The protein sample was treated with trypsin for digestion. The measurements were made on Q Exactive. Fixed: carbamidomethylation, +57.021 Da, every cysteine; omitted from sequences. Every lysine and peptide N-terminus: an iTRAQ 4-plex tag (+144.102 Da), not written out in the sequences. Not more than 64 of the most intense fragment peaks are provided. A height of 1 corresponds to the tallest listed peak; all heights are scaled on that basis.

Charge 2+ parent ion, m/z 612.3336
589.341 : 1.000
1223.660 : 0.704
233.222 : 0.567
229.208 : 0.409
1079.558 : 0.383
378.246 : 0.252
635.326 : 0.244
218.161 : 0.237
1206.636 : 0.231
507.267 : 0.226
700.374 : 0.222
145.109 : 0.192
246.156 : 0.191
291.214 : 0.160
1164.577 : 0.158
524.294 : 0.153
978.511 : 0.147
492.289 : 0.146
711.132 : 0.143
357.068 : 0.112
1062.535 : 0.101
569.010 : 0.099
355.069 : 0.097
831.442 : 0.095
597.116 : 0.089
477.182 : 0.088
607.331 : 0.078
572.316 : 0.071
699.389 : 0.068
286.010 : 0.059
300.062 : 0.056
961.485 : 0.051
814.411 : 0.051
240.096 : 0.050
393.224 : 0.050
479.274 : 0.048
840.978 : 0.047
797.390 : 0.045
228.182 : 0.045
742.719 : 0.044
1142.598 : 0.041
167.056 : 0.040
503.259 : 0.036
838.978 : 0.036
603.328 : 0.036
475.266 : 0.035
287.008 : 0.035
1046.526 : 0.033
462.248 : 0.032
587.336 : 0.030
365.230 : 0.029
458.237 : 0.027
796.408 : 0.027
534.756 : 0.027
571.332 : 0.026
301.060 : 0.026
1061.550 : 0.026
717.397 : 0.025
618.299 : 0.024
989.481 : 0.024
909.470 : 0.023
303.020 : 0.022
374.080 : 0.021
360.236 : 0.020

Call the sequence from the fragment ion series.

The precursor sits at m/z 612.3336 with charge 2+, so the neutral mass is 1222.653 Da.

Beginning at water plus a proton (19.018), read the y ions from the C-terminus:
y1 291.214: +272.196 = K(+144.10)
y2 378.246: +87.032 = S
y3 492.289: +114.043 = N
y4 589.341: +97.052 = P
y5 717.397: +128.056 = Q
y6 831.442: +114.045 = N
y7 978.511: +147.069 = F
Beyond the last y ion, up to the whole peptide (MH+): 245.15 = T with the terminal +144.10

We read the b series from the N-terminus, starting from a proton (1.007):
b1 246.156: +245.149 = T with the terminal +144.10
b2 393.224: +147.068 = F
b3 507.267: +114.043 = N
b4 635.326: +128.059 = Q

Matched peptide: TFNQPNSK. Calculated mass: 1222.655 Da.

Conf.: high
Annotation:
m/z 291.214: y1+
m/z 378.246: y2+
m/z 492.289: y3+
m/z 589.341: y4+
m/z 717.397: y5+
m/z 831.442: y6+
m/z 978.511: y7+
m/z 246.156: b1+
m/z 393.224: b2+
m/z 507.267: b3+
m/z 635.326: b4+
m/z 360.236: y2-H2O+
m/z 475.266: y3-NH3+
m/z 571.332: y4-H2O+
m/z 572.316: y4-NH3+
m/z 699.389: y5-H2O+
m/z 700.374: y5-NH3+
m/z 814.411: y6-NH3+
m/z 961.485: y7-NH3+
m/z 618.299: b4-NH3+
m/z 218.161: a1+
m/z 365.230: a2+
m/z 479.274: a3+
m/z 607.331: a4+
m/z 603.328: parent-H2O++
m/z 1223.660: parent+
m/z 145.109: whole tag